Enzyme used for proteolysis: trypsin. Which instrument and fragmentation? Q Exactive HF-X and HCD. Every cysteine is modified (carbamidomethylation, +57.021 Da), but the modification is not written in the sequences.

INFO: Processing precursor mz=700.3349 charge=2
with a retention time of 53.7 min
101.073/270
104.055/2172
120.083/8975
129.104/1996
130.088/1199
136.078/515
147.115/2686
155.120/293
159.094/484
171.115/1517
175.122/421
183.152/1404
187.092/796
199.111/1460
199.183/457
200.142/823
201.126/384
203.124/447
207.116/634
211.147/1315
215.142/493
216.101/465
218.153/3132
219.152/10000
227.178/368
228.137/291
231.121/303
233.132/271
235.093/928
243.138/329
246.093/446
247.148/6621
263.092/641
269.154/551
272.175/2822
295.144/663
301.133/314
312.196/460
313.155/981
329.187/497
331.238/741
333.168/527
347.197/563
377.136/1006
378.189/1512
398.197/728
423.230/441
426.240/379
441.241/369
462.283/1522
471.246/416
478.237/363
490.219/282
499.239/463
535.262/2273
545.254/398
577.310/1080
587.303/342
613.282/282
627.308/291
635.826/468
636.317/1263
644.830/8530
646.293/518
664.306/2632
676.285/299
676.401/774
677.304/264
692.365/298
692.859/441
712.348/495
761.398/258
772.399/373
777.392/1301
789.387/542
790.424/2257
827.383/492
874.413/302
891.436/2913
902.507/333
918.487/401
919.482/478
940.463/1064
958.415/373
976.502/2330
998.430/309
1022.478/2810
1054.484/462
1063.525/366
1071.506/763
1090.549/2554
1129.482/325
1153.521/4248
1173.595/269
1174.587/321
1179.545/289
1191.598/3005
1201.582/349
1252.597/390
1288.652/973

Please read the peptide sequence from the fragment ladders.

The precursor ion at m/z 700.3349 carries charge 2+, so its neutral mass is 1398.655 Da.

Reading from the C-terminal end, the y series starts at water plus a proton (19.018):
y1 147.115: +128.097 = K
y2 218.153: +71.038 = A
y3 347.197: +129.044 = E
y4 478.237: +131.040 = M
y5 535.262: +57.025 = G
y6 664.306: +129.044 = E
y7 777.392: +113.086 = L/I
y8 891.436: +114.044 = N
y9 1022.478: +131.042 = M
y10 1153.521: +131.043 = M
y11 1252.597: +99.076 = V
Last y ion to whole peptide (MH+): 147.07 = F

b ions in order from the N-terminus, measured from a proton (1.007):
b2 247.148: +246.141 = a gap that fits F + V (order open)
b3 378.189: +131.041 = M

Peptide matched to the spectrum: FVMMNIEGMEAK, computed mass 1398.635 Da. The ladders do not distinguish L from I.

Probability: 99%
Annotation: imm M 104.055 | imm F 120.083 | y1-H2O 129.104 | y1-NH3 130.088 | y1 147.115 | y2-H2O 200.142 | y2-NH3 201.126 | internal VM-CO 203.124 | internal IE-CO 215.142 | y2 218.153 | a2 219.152 | internal NI 228.137 | internal VM 231.121 | internal IE 243.138 | internal MN 246.093 | b2 247.148 | internal MM 263.092 | y3-H2O 329.187 | y3 347.197 | internal MMN 377.136 | b3 378.189 | y4 478.237 | internal MMNI 490.219 | y5 535.262 | y6-H2O 646.293 | y6 664.306 | y7 777.392 | y8-NH3 874.413 | y8 891.436 | y9 1022.478 | y10 1153.521 | y11 1252.597